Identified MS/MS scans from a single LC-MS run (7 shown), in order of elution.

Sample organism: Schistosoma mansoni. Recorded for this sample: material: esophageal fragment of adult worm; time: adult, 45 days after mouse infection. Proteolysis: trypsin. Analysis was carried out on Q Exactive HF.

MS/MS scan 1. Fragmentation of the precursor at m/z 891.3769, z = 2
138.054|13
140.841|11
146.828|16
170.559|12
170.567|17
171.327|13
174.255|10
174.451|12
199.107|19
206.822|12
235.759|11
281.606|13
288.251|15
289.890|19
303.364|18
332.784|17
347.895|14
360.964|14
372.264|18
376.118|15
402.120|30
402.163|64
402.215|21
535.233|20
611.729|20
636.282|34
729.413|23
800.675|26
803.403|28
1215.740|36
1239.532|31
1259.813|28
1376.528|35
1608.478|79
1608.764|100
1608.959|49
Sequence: TPEGSAC(+57.02)TNVETTDGDK
Probability correct: 0.90
Labelled peaks:
138.054|13 [?]
140.841|11 [?]
146.828|16 [?]
170.559|12 [?]
170.567|17 [?]
171.327|13 [?]
174.255|10 [?]
174.451|12 [?]
199.107|19 [b2]
206.822|12 [?]
235.759|11 [?]
281.606|13 [?]
288.251|15 [?]
289.890|19 [?]
303.364|18 [?]
332.784|17 [?]
347.895|14 [?]
360.964|14 [?]
372.264|18 [?]
376.118|15 [?]
402.120|30 [?]
402.163|64 [?]
402.215|21 [?]
535.233|20 [y5]
611.729|20 [?]
636.282|34 [y6]
729.413|23 [?]
800.675|26 [?]
803.403|28 [?]
1215.740|36 [?]
1239.532|31 [y11]
1259.813|28 [?]
1376.528|35 [?]
1608.478|79 [?]
1608.764|100 [?]
1608.959|49 [?]

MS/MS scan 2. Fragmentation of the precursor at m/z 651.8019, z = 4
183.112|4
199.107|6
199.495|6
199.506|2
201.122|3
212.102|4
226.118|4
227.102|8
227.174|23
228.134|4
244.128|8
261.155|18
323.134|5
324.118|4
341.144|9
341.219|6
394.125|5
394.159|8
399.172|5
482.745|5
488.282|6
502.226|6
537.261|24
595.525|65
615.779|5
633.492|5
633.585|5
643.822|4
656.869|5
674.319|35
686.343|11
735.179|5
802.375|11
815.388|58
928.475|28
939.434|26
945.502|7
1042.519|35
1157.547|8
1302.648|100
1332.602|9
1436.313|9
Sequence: IINPESNTSSTETYQHQHSSTSR
Probability correct: 0.90
Labelled peaks:
183.112|4 [?]
199.107|6 [?]
199.495|6 [?]
199.506|2 [?]
201.122|3 [?]
212.102|4 [?]
226.118|4 [?]
227.102|8 [?]
227.174|23 [b2]
228.134|4 [?]
244.128|8 [?]
261.155|18 [?]
323.134|5 [internal NPE-18]
324.118|4 [?]
341.144|9 [internal NPE]
341.219|6 [b3]
394.125|5 [?]
394.159|8 [internal ETY]
399.172|5 [?]
482.745|5 [?]
488.282|6 [?]
502.226|6 [?]
537.261|24 [y5]
595.525|65 [?]
615.779|5 [y10(2+)]
633.492|5 [?]
633.585|5 [?]
643.822|4 [?]
656.869|5 [?]
674.319|35 [y6]
686.343|11 [?]
735.179|5 [?]
802.375|11 [y7]
815.388|58 [?]
928.475|28 [?]
939.434|26 [y8]
945.502|7 [?]
1042.519|35 [?]
1157.547|8 [?]
1302.648|100 [?]
1332.602|9 [?]
1436.313|9 [?]

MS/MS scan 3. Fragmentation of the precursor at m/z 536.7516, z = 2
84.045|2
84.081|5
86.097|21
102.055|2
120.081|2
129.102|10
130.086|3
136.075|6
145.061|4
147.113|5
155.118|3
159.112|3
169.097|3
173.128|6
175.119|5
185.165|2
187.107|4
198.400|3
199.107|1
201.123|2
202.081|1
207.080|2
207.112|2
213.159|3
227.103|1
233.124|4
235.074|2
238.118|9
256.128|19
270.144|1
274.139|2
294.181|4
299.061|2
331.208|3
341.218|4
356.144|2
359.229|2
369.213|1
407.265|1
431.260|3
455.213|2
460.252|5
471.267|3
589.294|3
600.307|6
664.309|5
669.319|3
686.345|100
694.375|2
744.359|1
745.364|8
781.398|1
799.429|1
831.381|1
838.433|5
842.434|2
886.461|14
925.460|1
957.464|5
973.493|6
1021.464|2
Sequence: M(+15.99)SGSGTELFK
Probability correct: 0.90
Labelled peaks:
84.045|2 [imm(E-18)]
84.081|5 [imm(K-17)]
86.097|21 [imm(L/I)]
102.055|2 [imm(E)]
120.081|2 [imm(F)]
129.102|10 [y1-18]
130.086|3 [y1-17]
136.075|6 [?]
145.061|4 [?]
147.113|5 [y1]
155.118|3 [?]
159.112|3 [?]
169.097|3 [?]
173.128|6 [?]
175.119|5 [?]
185.165|2 [?]
187.107|4 [?]
198.400|3 [?]
199.107|1 [?]
201.123|2 [?]
202.081|1 [?]
207.080|2 [a2]
207.112|2 [?]
213.159|3 [?]
227.103|1 [?]
233.124|4 [?]
235.074|2 [b2]
238.118|9 [?]
256.128|19 [?]
270.144|1 [?]
274.139|2 [?]
294.181|4 [y2]
299.061|2 [?]
331.208|3 [?]
341.218|4 [?]
356.144|2 [?]
359.229|2 [?]
369.213|1 [?]
407.265|1 [y3]
431.260|3 [?]
455.213|2 [?]
460.252|5 [?]
471.267|3 [?]
589.294|3 [?]
600.307|6 [?]
664.309|5 [?]
669.319|3 [?]
686.345|100 [?]
694.375|2 [y6]
744.359|1 [?]
745.364|8 [?]
781.398|1 [?]
799.429|1 [?]
831.381|1 [?]
838.433|5 [y8]
842.434|2 [?]
886.461|14 [?]
925.460|1 [y9]
957.464|5 [?]
973.493|6 [?]
1021.464|2 [?]
Probable second peptide in the scan: VSSIPEEVGR (2+), giving y1 175.119, b2 187.107, b3 274.139, y3 331.208, y4 460.252, y5 589.294, y6 686.345, y7 799.429, y8 886.461, y9 973.493

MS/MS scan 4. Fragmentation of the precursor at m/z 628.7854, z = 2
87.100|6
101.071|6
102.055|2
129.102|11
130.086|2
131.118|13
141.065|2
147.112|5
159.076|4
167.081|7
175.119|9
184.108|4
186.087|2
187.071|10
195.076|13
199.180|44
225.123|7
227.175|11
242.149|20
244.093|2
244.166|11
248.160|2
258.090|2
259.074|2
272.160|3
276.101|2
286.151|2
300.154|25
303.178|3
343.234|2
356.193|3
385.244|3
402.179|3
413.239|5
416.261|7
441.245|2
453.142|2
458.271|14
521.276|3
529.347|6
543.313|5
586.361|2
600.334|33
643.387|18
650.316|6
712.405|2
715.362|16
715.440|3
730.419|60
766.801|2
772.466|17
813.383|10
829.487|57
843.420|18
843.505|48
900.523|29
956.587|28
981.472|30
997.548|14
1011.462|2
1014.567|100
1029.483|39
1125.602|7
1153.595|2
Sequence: QM(+15.99)PAYEC(+57.02)LTK
Probability correct: 0.90
Labelled peaks:
87.100|6 [?]
101.071|6 [a1]
102.055|2 [imm(E)]
129.102|11 [y1-18]
130.086|2 [y1-17]
131.118|13 [?]
141.065|2 [?]
147.112|5 [y1]
159.076|4 [?]
167.081|7 [?]
175.119|9 [?]
184.108|4 [?]
186.087|2 [?]
187.071|10 [?]
195.076|13 [?]
199.180|44 [?]
225.123|7 [?]
227.175|11 [?]
242.149|20 [?]
244.093|2 [?]
244.166|11 [?]
248.160|2 [y2]
258.090|2 [b2-18]
259.074|2 [b2-17]
272.160|3 [?]
276.101|2 [b2]
286.151|2 [?]
300.154|25 [?]
303.178|3 [?]
343.234|2 [y3-18]
356.193|3 [?]
385.244|3 [?]
402.179|3 [?]
413.239|5 [?]
416.261|7 [?]
441.245|2 [?]
453.142|2 [?]
458.271|14 [?]
521.276|3 [y4]
529.347|6 [?]
543.313|5 [?]
586.361|2 [?]
600.334|33 [?]
643.387|18 [?]
650.316|6 [y5]
712.405|2 [?]
715.362|16 [?]
715.440|3 [?]
730.419|60 [?]
766.801|2 [?]
772.466|17 [?]
813.383|10 [y6]
829.487|57 [?]
843.420|18 [?]
843.505|48 [?]
900.523|29 [?]
956.587|28 [?]
981.472|30 [y8]
997.548|14 [?]
1011.462|2 [?]
1014.567|100 [?]
1029.483|39 [?]
1125.602|7 [?]
1153.595|2 [?]

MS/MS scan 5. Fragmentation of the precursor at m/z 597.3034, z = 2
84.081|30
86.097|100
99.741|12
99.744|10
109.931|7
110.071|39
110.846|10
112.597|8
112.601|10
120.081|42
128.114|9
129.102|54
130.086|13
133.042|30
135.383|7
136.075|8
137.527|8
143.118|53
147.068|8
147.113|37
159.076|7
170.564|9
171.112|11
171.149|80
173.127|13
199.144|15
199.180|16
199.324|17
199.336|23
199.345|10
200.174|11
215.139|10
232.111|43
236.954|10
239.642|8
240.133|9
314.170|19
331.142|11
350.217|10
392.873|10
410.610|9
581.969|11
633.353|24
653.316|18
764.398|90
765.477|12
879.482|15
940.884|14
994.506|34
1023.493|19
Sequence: AVC(+57.02)VMTGTAGVK
Probability correct: 0.90
Labelled peaks:
84.081|30 [imm(K-17)]
86.097|100 [?]
99.741|12 [?]
99.744|10 [?]
109.931|7 [?]
110.071|39 [?]
110.846|10 [?]
112.597|8 [?]
112.601|10 [?]
120.081|42 [?]
128.114|9 [?]
129.102|54 [y1-18]
130.086|13 [y1-17]
133.042|30 [imm(C(cam))]
135.383|7 [?]
136.075|8 [?]
137.527|8 [?]
143.118|53 [a2]
147.068|8 [?]
147.113|37 [y1]
159.076|7 [?]
170.564|9 [?]
171.112|11 [b2]
171.149|80 [?]
173.127|13 [?]
199.144|15 [?]
199.180|16 [?]
199.324|17 [?]
199.336|23 [?]
199.345|10 [?]
200.174|11 [?]
215.139|10 [?]
232.111|43 [?]
236.954|10 [?]
239.642|8 [?]
240.133|9 [?]
314.170|19 [?]
331.142|11 [b3]
350.217|10 [?]
392.873|10 [?]
410.610|9 [?]
581.969|11 [?]
633.353|24 [y7]
653.316|18 [?]
764.398|90 [y8]
765.477|12 [?]
879.482|15 [?]
940.884|14 [?]
994.506|34 [?]
1023.493|19 [y10]
Probable second peptide in the scan: VVDLITHMHK (2+), giving b2 199.144, b3 314.170, y5 653.316, y7 879.482, y8 994.506

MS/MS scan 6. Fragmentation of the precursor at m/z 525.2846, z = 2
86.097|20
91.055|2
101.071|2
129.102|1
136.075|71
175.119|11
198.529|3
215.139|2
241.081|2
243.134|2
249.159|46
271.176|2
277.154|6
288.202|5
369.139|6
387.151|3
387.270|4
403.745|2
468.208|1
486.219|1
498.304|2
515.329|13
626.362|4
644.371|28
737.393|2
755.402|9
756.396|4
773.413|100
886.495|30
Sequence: YLEEQVIR
Probability correct: 0.99
Labelled peaks:
86.097|20 [imm(L/I)]
91.055|2 [?]
101.071|2 [imm(Q)]
129.102|1 [?]
136.075|71 [imm(Y)]
175.119|11 [y1]
198.529|3 [?]
215.139|2 [internal LE-28]
241.081|2 [?]
243.134|2 [internal LE]
249.159|46 [a2]
271.176|2 [y2-17]
277.154|6 [b2]
288.202|5 [y2]
369.139|6 [internal EEQ-18]
387.151|3 [internal EEQ]
387.270|4 [y3]
403.745|2 [?]
468.208|1 [?]
486.219|1 [internal EEQV]
498.304|2 [y4-17]
515.329|13 [y4]
626.362|4 [y5-18]
644.371|28 [y5]
737.393|2 [?]
755.402|9 [y6-18]
756.396|4 [?]
773.413|100 [y6]
886.495|30 [y7]

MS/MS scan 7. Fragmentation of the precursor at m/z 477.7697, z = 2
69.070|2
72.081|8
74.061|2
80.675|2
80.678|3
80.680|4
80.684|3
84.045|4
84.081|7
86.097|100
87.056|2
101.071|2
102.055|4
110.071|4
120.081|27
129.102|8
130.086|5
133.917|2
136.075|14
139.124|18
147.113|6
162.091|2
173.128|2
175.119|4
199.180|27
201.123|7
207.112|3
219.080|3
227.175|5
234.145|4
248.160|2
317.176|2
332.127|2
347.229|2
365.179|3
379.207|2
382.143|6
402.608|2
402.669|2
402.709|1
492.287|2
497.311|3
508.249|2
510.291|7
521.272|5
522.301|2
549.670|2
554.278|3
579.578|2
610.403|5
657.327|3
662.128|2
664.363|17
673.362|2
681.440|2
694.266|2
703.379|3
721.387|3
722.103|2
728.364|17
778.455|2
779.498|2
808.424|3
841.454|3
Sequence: LLAM(+15.99)YLSK
Probability correct: 0.99
Labelled peaks:
69.070|2 [?]
72.081|8 [?]
74.061|2 [?]
80.675|2 [?]
80.678|3 [?]
80.680|4 [?]
80.684|3 [?]
84.045|4 [?]
84.081|7 [imm(K-17)]
86.097|100 [imm(L/I)]
87.056|2 [?]
101.071|2 [?]
102.055|4 [?]
110.071|4 [?]
120.081|27 [?]
129.102|8 [y1-18]
130.086|5 [y1-17]
133.917|2 [?]
136.075|14 [imm(Y)]
139.124|18 [?]
147.113|6 [y1]
162.091|2 [?]
173.128|2 [internal LS-28]
175.119|4 [?]
199.180|27 [a2]
201.123|7 [internal LS]
207.112|3 [?]
219.080|3 [internal AM(+15.99)]
227.175|5 [b2]
234.145|4 [y2]
248.160|2 [?]
317.176|2 [?]
332.127|2 [?]
347.229|2 [y3]
365.179|3 [?]
379.207|2 [?]
382.143|6 [internal AM(+15.99)Y]
402.608|2 [?]
402.669|2 [?]
402.709|1 [?]
492.287|2 [?]
497.311|3 [?]
508.249|2 [?]
510.291|7 [y4]
521.272|5 [?]
522.301|2 [?]
549.670|2 [?]
554.278|3 [?]
579.578|2 [?]
610.403|5 [?]
657.327|3 [y5]
662.128|2 [?]
664.363|17 [y6-64]
673.362|2 [?]
681.440|2 [?]
694.266|2 [?]
703.379|3 [b6-18]
721.387|3 [?]
722.103|2 [?]
728.364|17 [y6]
778.455|2 [?]
779.498|2 [?]
808.424|3 [b7]
841.454|3 [y7]